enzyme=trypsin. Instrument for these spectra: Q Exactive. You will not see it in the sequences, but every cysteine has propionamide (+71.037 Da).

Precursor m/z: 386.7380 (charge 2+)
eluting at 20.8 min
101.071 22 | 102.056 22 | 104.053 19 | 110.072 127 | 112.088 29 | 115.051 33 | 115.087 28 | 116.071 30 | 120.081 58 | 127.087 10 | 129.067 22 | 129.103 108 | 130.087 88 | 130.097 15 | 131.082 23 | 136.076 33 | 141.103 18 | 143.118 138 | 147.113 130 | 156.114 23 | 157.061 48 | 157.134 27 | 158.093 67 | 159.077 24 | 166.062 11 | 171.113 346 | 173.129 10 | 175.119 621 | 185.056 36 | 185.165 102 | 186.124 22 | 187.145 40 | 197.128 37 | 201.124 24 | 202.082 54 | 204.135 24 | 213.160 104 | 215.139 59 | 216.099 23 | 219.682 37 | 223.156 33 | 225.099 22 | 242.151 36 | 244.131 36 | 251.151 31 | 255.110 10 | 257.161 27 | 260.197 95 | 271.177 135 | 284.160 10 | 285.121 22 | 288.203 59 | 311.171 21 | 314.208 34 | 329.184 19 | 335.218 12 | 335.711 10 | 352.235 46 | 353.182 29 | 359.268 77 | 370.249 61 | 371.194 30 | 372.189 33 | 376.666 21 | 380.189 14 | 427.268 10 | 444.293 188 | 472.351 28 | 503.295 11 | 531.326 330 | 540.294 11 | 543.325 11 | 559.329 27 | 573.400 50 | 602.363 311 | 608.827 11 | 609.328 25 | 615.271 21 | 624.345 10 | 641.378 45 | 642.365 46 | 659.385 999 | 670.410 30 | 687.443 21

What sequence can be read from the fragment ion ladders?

The neutral mass calculated from the precursor m/z 386.7380 and charge 2+ is 771.461 Da.

y series, read from the C-terminus, starting from water plus a proton (19.018):
y1 175.119: +156.101 = R
y2 288.203: +113.084 = L/I
y? 444.293: +156.090 = a gap that could be R, or G + V
y? 531.326: +87.033 = S
y? 602.363: +71.037 = A
y? 659.385: +57.022 = G
MH+ - last y ion: 113.08 = L/I

b ions read from the N-terminal end; the starting point is a proton (1.007):
b2 171.113: +170.106 = a gap that could be A + V, or G + L/I
b3 242.151: +71.038 = A
b4 329.184: +87.033 = S

Sequence with mass gaps: LGAS(156.090 Da)LR. I and L are not distinguished.

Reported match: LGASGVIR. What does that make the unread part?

GV accounts for the 156.090 gap (calc. 156.090).
Its calculated mass is 771.460 Da, and the precursor gives 771.461.

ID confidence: almost certain, 99%
Assigned peaks: y1 = 175.119 | y2 = 288.203 | y4 = 444.293 | y5 = 531.326 | y6 = 602.363 | y7 = 659.385 | b2 = 171.113 | b3 = 242.151 | b4 = 329.184 | y1-NH3 = 158.093 | y2-NH3 = 271.177 | y3-NH3 = 370.249 | y4-NH3 = 427.268 | y5-H2O++ = 257.161 | y7-H2O = 641.378 | b4-H2O = 311.171 | a2 = 143.118 | GA-CO internal = 101.071 | GA internal = 129.067 | AS-CO internal = 131.082 | AS internal = 159.077 | VI-CO internal = 185.165 | VI internal = 213.160 | GAS internal = 216.099 | SGV internal = 244.131 | imm. R-NH3 = 112.088